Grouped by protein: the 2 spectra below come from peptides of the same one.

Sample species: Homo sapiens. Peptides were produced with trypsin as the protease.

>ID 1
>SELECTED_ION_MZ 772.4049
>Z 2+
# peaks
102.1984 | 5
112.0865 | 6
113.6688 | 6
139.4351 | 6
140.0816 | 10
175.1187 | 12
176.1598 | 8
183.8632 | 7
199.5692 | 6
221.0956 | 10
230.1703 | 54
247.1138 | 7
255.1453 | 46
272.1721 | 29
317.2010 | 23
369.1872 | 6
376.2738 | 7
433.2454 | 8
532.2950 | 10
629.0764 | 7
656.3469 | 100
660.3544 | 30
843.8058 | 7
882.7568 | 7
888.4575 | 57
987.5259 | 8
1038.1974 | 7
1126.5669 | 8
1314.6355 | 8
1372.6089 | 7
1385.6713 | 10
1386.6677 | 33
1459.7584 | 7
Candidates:
- [+229.1629]-STNQLDVGNNPR, probability 0.99
Assigned peaks: 112.0865: R-NH3 immonium, 175.1187: y(1)+, 230.1703: tag ion, 255.1453: y(2)-NH3+, 272.1721: y(2)+, 317.2010: b(1)+, 369.1872: y(3)-NH3+, 532.2950: b(3)+, 656.3469: y(6)+, 660.3544: b(4)+, 888.4575: b(6)+, 987.5259: b(7)+, 1126.5669: y(10)+

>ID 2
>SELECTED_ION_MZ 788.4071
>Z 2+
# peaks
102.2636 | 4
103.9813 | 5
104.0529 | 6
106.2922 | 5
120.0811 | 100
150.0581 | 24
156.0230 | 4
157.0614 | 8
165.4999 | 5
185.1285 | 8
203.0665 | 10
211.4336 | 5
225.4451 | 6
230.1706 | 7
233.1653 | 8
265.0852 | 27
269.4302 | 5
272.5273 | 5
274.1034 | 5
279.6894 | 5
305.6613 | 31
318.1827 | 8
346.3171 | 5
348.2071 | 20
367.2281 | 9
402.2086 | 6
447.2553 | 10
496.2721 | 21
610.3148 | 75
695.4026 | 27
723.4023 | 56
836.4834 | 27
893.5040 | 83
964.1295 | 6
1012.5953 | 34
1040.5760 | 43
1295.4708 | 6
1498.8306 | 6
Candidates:
- [+229.1629]-HENILGFIASDM, probability 0.99
Assigned peaks: 104.0529: M immonium, 120.0811: F immonium, 150.0581: y(1)+, 185.1285: IA internal, 203.0665: SD internal, 230.1706: tag ion, 265.0852: y(2)+, 274.1034: ASD internal, 318.1827: LGF internal, 367.2281: b(1)+, 447.2553: b(6)++, 496.2721: b(2)+, 610.3148: b(3)+, 695.4026: a(4)+, 723.4023: b(4)+, 836.4834: b(5)+, 893.5040: b(6)+, 1040.5760: b(7)+

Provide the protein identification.
Activin receptor type-1 (ACVR1, Q04771).

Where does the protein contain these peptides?
HENILGFIASDM (259-270), STNQLDVGNNPR (364-375).

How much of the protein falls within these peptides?
5% coverage, from 24 of 509 residues.